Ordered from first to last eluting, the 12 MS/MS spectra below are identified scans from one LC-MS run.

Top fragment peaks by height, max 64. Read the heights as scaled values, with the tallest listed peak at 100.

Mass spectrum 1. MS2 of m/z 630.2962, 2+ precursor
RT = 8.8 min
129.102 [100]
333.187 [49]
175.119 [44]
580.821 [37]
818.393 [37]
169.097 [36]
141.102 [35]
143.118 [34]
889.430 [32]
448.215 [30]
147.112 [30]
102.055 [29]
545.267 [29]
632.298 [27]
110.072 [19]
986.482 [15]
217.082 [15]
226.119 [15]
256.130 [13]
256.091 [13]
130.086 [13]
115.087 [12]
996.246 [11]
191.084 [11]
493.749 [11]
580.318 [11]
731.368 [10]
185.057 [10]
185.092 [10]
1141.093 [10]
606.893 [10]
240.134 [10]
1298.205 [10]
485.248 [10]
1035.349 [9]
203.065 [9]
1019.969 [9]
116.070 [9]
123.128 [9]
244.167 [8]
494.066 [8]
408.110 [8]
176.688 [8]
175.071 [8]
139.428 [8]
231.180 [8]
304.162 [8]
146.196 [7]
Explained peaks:
333.19 → y3
175.12 → y1
818.39 → y8
889.43 → y9
448.22 → y4
545.27 → y5
632.30 → y6
986.48 → y10
256.13 → internal SAP
256.09 → b3-H2O
493.75 → y10++
731.37 → y7
185.06 → b2-H2O
240.13 → internal APA
203.07 → b2
175.07 → a2
Leading candidate: N(+0.98)SAPASVSPDGTR [99%]
Species: Homo sapiens; Residues whose order the peaks leave open: N1-S2, G11-T12

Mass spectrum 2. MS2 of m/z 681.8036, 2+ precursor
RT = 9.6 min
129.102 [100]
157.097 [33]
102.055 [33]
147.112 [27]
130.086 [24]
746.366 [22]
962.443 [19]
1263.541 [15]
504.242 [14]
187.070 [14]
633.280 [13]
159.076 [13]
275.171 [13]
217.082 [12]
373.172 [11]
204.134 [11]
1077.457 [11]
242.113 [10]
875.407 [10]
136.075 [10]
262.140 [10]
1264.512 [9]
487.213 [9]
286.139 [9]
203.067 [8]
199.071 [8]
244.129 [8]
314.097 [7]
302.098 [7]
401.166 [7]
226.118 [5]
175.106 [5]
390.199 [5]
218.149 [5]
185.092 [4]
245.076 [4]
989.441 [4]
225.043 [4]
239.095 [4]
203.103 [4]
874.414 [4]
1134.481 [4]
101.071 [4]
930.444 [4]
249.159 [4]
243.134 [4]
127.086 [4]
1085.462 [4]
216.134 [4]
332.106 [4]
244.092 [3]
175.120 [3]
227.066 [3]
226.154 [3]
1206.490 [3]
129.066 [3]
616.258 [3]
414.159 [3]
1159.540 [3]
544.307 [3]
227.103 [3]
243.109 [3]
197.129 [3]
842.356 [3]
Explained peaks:
129.10 → a2
157.10 → b2
102.06 → imm E
147.11 → y1
130.09 → y1-NH3
746.37 → y6
962.44 → y8
1263.54 → y11
504.24 → y4
187.07 → internal GQ(+0.98)
633.28 → y5
159.08 → internal GQ(+0.98)-CO
217.08 → internal SE
373.17 → y3-NH3
1077.46 → y9
875.41 → y7
262.14 → y2
487.21 → y4-NH3
286.14 → b3
203.07 → internal DS
199.07 → internal SE-H2O
244.13 → y2-H2O
314.10 → internal Q(+0.98)DS-H2O
302.10 → internal GQ(+0.98)D
401.17 → b4
390.20 → y3
245.08 → internal Q(+0.98)D
101.07 → imm Q
243.13 → internal EL
332.11 → internal Q(+0.98)DS
244.09 → internal EN
616.26 → y5-NH3
243.11 → internal NQ
Leading candidate: VGQ(+0.98)DSELENQDK [99%]
Species: Homo sapiens; Residues whose order the peaks leave open: none

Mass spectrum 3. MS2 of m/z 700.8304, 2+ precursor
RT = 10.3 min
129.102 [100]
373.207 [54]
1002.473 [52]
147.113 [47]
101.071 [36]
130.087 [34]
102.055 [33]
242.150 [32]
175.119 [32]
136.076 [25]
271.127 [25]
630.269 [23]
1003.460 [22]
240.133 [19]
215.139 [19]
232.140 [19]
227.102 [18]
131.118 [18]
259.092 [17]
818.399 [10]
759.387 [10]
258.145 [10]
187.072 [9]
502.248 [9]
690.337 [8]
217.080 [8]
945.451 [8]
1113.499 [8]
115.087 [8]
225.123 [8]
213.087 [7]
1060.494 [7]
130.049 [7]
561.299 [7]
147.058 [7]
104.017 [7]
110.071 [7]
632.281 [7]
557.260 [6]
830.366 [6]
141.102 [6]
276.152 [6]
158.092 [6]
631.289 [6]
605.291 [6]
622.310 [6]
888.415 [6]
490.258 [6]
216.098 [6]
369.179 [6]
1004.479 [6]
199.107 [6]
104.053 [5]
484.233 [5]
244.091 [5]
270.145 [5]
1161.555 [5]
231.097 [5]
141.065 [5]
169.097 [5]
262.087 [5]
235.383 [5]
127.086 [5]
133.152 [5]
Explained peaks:
129.10 → y1-H2O
373.21 → y3
1002.47 → y9
147.11 → y1
101.07 → imm Q
130.09 → y1-NH3
102.06 → imm E
271.13 → b2
759.39 → y6
258.15 → y2-H2O
502.25 → y4
945.45 → y8
1113.50 → y10-NH3
130.05 → a1
557.26 → y10-NH3++
276.15 → y2
631.29 → y5
622.31 → y11++
888.42 → y7
484.23 → y4-H2O
244.09 → internal GGE
Leading candidate: (+42.01)-DLQGGEKEEPEK [99%]
Species: Homo sapiens; Residues whose order the peaks leave open: none

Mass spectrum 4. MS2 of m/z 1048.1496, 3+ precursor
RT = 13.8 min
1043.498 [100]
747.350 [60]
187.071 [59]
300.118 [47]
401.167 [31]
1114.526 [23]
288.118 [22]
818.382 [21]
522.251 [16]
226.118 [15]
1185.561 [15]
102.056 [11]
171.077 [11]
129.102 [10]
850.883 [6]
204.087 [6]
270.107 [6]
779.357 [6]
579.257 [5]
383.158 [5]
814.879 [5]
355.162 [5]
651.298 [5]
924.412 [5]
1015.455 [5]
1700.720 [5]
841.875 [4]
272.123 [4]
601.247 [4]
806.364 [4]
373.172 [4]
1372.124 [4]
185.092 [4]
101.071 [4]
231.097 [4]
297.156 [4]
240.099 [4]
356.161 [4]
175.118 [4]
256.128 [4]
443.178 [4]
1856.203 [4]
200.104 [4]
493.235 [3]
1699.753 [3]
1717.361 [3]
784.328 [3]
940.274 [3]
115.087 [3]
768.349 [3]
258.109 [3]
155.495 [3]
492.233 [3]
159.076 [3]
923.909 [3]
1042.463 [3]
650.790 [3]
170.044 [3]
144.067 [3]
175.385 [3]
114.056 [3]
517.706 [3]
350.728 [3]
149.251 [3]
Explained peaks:
1043.50 → y10
747.35 → y7
187.07 → internal GE
300.12 → b3
401.17 → b4
1114.53 → y11
288.12 → internal GET
818.38 → y8
522.25 → y10++
226.12 → internal PQ
1185.56 → y12
102.06 → imm E
171.08 → b2
129.10 → y1-H2O
850.88 → b17++
270.11 → internal GET-H2O
579.26 → y5
383.16 → b4-H2O
841.88 → b17-H2O++
272.12 → a3
601.25 → internal PASSEE
373.17 → a4
185.09 → internal PS
101.07 → imm Q
231.10 → internal ET
297.16 → internal APQ
240.10 → internal EQ-H2O
256.13 → internal PAS
443.18 → internal PSEE
200.10 → internal QA
258.11 → internal EQ
492.23 → y4
159.08 → internal AS
1042.46 → prec-NH3+++
114.06 → b1
Leading candidate: (+42.01)-AGETPSEEKKGEGDAATEQAAPQAPASSEEK [90%]
Species: Homo sapiens; Residues whose order the peaks leave open: P5-T17, E18-Q19, P22-Q23, P25-A26, S28-K31

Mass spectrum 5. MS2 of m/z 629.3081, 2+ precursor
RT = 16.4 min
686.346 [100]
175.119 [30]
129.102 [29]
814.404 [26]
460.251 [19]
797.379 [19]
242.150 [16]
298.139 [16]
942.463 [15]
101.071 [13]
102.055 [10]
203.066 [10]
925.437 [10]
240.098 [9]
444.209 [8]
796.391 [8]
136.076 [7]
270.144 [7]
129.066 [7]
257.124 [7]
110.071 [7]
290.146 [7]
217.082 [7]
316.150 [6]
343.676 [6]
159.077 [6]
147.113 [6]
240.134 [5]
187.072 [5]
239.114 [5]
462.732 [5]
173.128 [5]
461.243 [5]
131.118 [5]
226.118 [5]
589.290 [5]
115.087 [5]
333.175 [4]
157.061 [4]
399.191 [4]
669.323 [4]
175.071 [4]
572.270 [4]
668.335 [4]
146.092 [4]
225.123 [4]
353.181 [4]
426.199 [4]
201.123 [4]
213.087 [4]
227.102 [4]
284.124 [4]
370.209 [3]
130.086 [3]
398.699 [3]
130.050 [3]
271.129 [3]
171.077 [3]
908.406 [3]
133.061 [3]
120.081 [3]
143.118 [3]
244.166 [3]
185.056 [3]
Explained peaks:
686.35 → y6
175.12 → y1
814.40 → y7
460.25 → y4
797.38 → y7-NH3
242.15 → internal LQ
298.14 → b3-H2O
942.46 → y8
101.07 → imm Q
102.06 → imm E
203.07 → b2
925.44 → y8-NH3
444.21 → b4
796.39 → y7-H2O
257.12 → internal QQ
290.15 → y2
316.15 → b3
343.68 → y6++
159.08 → internal EG-CO
187.07 → internal EG
462.73 → y8-H2O++
173.13 → internal SL-CO
226.12 → internal QP
589.29 → y5
399.19 → y7-NH3++
669.32 → b6
175.07 → a2
572.27 → b5
668.34 → y6-H2O
426.20 → b4-H2O
201.12 → internal SL
227.10 → internal PE
284.12 → internal PEG
370.21 → internal LQQ
398.70 → y7-H2O++
185.06 → b2-H2O
Leading candidate: N(+0.98)SLQQPEGIDR [99%]
Species: Homo sapiens; Residues whose order the peaks leave open: N1-S2, G8-I9

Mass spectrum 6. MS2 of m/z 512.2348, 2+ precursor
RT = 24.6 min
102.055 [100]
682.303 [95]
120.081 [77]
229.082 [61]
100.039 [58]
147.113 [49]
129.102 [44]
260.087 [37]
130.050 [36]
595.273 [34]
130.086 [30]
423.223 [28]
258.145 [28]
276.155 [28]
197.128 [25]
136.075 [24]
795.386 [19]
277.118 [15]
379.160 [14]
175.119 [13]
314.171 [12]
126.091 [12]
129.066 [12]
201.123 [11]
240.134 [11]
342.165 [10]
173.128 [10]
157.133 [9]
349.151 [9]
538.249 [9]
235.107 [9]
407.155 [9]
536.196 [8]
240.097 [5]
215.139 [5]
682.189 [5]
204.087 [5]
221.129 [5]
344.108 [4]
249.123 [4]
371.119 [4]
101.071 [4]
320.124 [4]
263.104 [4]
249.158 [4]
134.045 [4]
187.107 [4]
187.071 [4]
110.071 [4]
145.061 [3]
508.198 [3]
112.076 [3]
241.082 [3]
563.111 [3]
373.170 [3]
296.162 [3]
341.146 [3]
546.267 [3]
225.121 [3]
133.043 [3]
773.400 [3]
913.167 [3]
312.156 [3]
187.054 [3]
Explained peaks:
102.06 → imm E
682.30 → y6
120.08 → imm F
229.08 → b2
100.04 → b1
147.11 → y1
129.10 → y1-H2O
260.09 → internal SGD
595.27 → y5
130.09 → y1-NH3
423.22 → y3
258.15 → y2-H2O
276.16 → y2
795.39 → y7
277.12 → internal FE
314.17 → a3
201.12 → internal LS
342.17 → b3
173.13 → internal LS-CO
538.25 → y4
235.11 → internal DF-CO
407.16 → internal SGDF
249.12 → internal FE-CO
320.12 → internal GDF
263.10 → internal DF
145.06 → internal SG
373.17 → internal LSGD
Leading candidate: (+42.01)-GELSGDFEK [99%]
Species: Homo sapiens; Residues whose order the peaks leave open: none

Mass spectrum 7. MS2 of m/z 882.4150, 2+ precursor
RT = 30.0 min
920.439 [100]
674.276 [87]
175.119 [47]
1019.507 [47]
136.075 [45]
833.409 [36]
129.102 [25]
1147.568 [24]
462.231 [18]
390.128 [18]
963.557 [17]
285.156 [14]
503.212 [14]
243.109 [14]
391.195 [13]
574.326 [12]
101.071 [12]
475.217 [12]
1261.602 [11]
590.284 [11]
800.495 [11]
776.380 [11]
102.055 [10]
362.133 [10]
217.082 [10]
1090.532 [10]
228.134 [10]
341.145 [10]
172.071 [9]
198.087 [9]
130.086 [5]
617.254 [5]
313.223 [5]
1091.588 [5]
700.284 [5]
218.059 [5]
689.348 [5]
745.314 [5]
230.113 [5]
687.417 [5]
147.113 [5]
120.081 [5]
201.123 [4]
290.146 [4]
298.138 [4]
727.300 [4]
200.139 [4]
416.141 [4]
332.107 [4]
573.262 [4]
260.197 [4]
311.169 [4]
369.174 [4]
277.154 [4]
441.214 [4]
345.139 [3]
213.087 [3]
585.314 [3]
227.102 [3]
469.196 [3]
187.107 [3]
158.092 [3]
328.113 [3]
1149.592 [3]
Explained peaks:
920.44 → y9
674.28 → b6
175.12 → y1
1019.51 → y10
136.08 → imm Y
833.41 → y8
1147.57 → y12
462.23 → y4
390.13 → b3
285.16 → internal LNG
503.21 → b4
243.11 → internal NGA
391.20 → y3
101.07 → imm Q
475.22 → a4
1261.60 → y13
590.28 → y5
776.38 → y7
362.13 → a3
217.08 → internal TD
1090.53 → y11
228.13 → internal LN
172.07 → internal NG
617.25 → b5
689.35 → y6
745.31 → b7
290.15 → y2
727.30 → b7-H2O
200.14 → internal LN-CO
573.26 → y5-NH3
277.15 → internal YL
187.11 → internal VS
158.09 → y1-NH3
Leading candidate: (-17.03)-QDYLNGAVSGSVQATDR [99%]
Species: Homo sapiens; Residues whose order the peaks leave open: Q1-Y3

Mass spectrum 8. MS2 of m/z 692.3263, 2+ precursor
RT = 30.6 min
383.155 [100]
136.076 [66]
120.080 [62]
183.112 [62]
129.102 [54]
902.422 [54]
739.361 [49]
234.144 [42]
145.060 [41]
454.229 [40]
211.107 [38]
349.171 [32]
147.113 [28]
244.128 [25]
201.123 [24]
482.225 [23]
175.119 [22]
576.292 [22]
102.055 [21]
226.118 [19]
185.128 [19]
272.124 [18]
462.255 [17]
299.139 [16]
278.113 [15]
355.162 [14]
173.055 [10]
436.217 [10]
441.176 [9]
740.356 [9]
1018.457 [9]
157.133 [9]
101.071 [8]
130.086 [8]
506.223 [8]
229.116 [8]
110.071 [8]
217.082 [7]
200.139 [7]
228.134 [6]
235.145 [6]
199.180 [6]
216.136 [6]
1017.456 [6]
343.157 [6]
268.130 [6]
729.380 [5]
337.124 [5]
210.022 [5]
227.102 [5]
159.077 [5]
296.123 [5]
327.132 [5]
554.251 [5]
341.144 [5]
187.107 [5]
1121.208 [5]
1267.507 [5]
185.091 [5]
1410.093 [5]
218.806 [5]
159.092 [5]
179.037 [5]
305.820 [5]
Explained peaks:
383.16 → b4
136.08 → imm Y
183.11 → a2
129.10 → y1-H2O
902.42 → y7
739.36 → y6
234.14 → y2
145.06 → internal DG-CO
454.23 → a5
211.11 → b2
349.17 → y3
147.11 → y1
201.12 → internal LD-CO
482.23 → b5
576.29 → y5
272.12 → internal VDG
462.26 → y4
299.14 → internal YY-CO
278.11 → internal YN
355.16 → a4
173.06 → internal DG
441.18 → internal YYN
1018.46 → b9-NH3
101.07 → imm Q
130.09 → y1-NH3
506.22 → internal YNLD
229.12 → internal LD
200.14 → internal NL-CO
228.13 → internal NL
216.14 → y2-H2O
1017.46 → b9-H2O
327.13 → internal YY
Leading candidate: (-17.03)-QVDGVYYNLDSK [99%]
Species: Homo sapiens; Residues whose order the peaks leave open: Q1-V2, D3-G4

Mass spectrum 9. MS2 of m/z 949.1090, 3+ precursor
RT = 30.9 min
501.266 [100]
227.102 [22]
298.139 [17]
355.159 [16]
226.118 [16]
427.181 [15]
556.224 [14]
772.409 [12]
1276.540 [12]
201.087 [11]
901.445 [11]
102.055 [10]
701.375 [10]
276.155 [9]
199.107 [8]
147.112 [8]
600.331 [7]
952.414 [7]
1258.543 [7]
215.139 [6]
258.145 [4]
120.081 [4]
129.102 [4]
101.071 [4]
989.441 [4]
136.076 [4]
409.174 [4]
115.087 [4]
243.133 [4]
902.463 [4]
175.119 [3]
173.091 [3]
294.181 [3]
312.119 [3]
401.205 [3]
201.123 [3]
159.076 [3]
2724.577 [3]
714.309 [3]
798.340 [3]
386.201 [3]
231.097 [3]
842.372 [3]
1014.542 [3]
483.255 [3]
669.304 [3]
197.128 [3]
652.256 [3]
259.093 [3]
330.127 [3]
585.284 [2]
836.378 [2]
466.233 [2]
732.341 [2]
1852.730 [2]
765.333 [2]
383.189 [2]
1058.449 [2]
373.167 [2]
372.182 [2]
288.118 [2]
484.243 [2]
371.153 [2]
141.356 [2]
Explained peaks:
501.27 → y4
227.10 → internal Q(+0.98)P
298.14 → internal AQ(+0.98)P
355.16 → internal PQE
226.12 → internal PQ
427.18 → internal AQ(+0.98)PE
556.22 → internal PEAEE
772.41 → y7
1276.54 → b13
201.09 → internal AE
901.45 → y8
102.06 → imm E
701.38 → y6
276.16 → y2
199.11 → internal Q(+0.98)P-CO
147.11 → y1
600.33 → y5
1258.54 → b13-H2O
215.14 → internal EL-CO
258.15 → y2-H2O
129.10 → y1-H2O
101.07 → imm Q
989.44 → b10
243.13 → internal EL
173.09 → internal AT
312.12 → internal EAE-H2O
401.21 → b4
201.12 → internal TV
159.08 → internal GT
386.20 → y3-H2O
231.10 → internal TE
1014.54 → y9
483.26 → y4-H2O
669.30 → internal PEAEEL
197.13 → internal VP
259.09 → internal EE
330.13 → internal EAE
585.28 → b6-H2O
732.34 → b7
383.19 → b4-H2O
1058.45 → b11-H2O
288.12 → internal GTE
484.24 → b5-H2O
Leading candidate: IGTETTEGAESAQ(+0.98)PEAEELEATVPQEK [90%]
Species: Homo sapiens; Residues whose order the peaks leave open: I1-E4, T5-E7, G8-E10, S11-Q13, P14-E18, P24-Q25

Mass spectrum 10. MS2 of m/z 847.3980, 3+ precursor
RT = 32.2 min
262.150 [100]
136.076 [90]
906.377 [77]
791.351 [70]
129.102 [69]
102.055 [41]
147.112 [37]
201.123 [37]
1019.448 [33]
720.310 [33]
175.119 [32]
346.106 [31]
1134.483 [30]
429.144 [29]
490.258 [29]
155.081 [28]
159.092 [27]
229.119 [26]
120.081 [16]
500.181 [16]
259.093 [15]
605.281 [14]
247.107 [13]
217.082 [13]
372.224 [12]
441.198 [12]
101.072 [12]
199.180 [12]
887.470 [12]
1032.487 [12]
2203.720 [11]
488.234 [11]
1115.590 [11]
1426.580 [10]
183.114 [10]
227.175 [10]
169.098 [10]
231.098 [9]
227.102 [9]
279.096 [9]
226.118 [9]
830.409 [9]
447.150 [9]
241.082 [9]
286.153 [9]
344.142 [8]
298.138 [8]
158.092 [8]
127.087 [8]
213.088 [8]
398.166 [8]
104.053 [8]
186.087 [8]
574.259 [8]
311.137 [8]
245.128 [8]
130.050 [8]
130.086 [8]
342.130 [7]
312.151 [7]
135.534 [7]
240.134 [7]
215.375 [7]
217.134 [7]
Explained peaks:
262.15 → y2
136.08 → imm Y
906.38 → y8
791.35 → y7
102.06 → imm E
201.12 → internal VE-CO
1019.45 → y9
720.31 → y6
175.12 → y1
1134.48 → y10
490.26 → y4
159.09 → imm W
229.12 → internal VE
259.09 → internal EE
605.28 → y5
101.07 → imm Q
1426.58 → y12
231.10 → internal EE-CO
279.10 → internal YD
241.08 → internal EE-H2O
286.15 → internal VW
344.14 → internal DLD
158.09 → y1-NH3
186.09 → internal GQ
245.13 → y2-NH3
Leading candidate: VKVWTSGQVEEYDLDADDIN(+0.98)SR [90%]
Species: Homo sapiens; Residues whose order the peaks leave open: V1-E10, E11-Y12, I19-N20

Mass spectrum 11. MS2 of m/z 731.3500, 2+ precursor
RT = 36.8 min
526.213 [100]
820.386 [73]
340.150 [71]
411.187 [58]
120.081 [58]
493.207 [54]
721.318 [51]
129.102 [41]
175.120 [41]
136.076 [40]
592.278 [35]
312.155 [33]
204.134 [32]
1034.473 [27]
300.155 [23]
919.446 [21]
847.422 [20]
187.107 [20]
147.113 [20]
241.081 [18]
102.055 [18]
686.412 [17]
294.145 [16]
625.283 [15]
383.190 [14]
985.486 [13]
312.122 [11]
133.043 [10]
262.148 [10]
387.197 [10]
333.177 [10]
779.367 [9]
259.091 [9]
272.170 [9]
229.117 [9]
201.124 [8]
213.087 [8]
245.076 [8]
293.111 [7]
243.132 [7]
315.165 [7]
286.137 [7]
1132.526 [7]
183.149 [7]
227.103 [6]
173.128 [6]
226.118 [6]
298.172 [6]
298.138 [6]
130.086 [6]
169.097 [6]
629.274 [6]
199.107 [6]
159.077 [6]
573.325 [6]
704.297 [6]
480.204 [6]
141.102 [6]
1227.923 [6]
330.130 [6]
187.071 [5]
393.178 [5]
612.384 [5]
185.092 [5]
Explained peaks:
526.21 → b5-NH3
820.39 → y7
340.15 → b3-NH3
411.19 → b4-NH3
493.21 → y4
721.32 → y6
129.10 → y1-H2O
592.28 → y5
204.13 → y2
1034.47 → y9
300.16 → internal DLA
919.45 → y8
187.11 → y2-NH3
147.11 → y1
102.06 → imm E
625.28 → b6-NH3
133.04 → imm C(cam)
333.18 → y3
229.12 → internal DL
201.12 → internal DL-CO
315.17 → y3-H2O
286.14 → internal ADV
130.09 → y1-NH3
159.08 → internal AD-CO
704.30 → y6-NH3
187.07 → internal AD
Leading candidate: QDLADVVQ(+0.98)VC(+57.02)EGK [99%]
Species: Homo sapiens; Residues whose order the peaks leave open: Q1-A4

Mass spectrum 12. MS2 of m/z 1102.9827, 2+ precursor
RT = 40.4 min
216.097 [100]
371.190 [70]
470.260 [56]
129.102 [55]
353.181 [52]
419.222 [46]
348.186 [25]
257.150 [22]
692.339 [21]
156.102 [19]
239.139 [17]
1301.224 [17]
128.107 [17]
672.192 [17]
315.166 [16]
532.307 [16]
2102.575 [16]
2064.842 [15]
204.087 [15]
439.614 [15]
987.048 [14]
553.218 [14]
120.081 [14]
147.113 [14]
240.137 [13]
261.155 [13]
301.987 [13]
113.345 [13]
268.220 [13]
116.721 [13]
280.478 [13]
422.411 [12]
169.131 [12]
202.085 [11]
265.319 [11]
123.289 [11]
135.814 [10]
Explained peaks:
216.10 → internal TN
371.19 → b3
470.26 → b4
129.10 → y1-H2O
353.18 → b3-H2O
419.22 → y4
348.19 → y3
257.15 → b2
692.34 → y6
156.10 → b1
239.14 → b2-H2O
128.11 → a1
315.17 → internal TNV
532.31 → y5
120.08 → imm F
147.11 → y1
261.16 → y2
Leading candidate: (+42.01)-ITNVSEEDSGEYFC(+57.02)LASNK [99%]
Species: Homo sapiens; Residues whose order the peaks leave open: S5-F13

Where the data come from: The sample under study is from Homo sapiens. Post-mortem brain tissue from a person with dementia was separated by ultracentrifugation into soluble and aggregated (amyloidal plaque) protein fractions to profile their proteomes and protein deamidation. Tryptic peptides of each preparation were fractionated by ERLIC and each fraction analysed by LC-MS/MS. Conditions of this sample: run type: fraction series; material: post-mortem brain tissue; clinical group: dementia; fraction: ERLIC fraction 17. The proteins underwent trypsin digestion. The experiment used HCD for fragmentation.